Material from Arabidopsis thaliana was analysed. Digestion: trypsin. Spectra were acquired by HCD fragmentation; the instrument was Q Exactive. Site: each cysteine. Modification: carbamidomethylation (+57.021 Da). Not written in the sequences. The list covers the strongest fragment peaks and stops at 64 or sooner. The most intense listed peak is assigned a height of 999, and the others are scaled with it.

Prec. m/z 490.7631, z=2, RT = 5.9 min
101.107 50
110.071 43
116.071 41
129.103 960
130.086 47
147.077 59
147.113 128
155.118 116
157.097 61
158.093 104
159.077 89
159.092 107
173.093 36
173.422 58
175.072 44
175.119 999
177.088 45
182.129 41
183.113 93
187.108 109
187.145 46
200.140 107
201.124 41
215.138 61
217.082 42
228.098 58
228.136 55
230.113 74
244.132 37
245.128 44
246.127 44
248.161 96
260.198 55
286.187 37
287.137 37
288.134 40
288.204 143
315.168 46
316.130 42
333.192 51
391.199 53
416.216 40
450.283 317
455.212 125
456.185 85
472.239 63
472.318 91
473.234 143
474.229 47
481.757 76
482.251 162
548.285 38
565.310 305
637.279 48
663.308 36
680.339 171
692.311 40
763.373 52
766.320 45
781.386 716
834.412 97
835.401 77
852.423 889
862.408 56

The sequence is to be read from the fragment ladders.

A neutral mass of 979.512 Da follows from the precursor at m/z 490.7631 with charge 2+.

y series | from C-terminus | start H2O + H+ (19.018):
y1 175.119: +156.101 = R
y3 450.283: +275.164 = a gap consistent with F + K
y4 565.310: +115.027 = D
y5 680.339: +115.029 = D
y6 781.386: +101.047 = T
y7 852.423: +71.037 = A
Delta mass, final y ion to intact peptide (MH+): 128.10 = K

b series read N-terminus first; origin at a proton (1.007):
b2 200.140: +199.133 = a gap consistent with A + K
b4 416.216: +216.076 = a gap consistent with D + T, or E + S

The steps fix KATDD[275.164]R, where a mass stands for residues that they leave open.

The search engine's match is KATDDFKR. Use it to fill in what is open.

The gap of 275.164 is FK, calculated 275.163.
The whole peptide comes to 979.509 Da, against 979.512 measured.

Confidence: high, 99%
Fragment ions: 175.12 [y1], 852.42 [y7], 781.39 [y6], 450.28 [y3], 565.31 [y4], 680.34 [y5], 482.25 [prec-NH3++], 200.14 [b2], 158.09 [y1-NH3], 834.41 [y7-H2O], 183.11 [b2-NH3], 835.40 [y7-NH3], 481.76 [prec-H2O++], 391.20 [y6++], 763.37 [y6-H2O], 101.11 [a1], 217.08 [internal TD], 182.13 [b2-H2O], 416.22 [b4], 548.29 [y4-NH3], 286.19 [y2-NH3], 663.31 [y5-NH3], 173.09 [internal AT]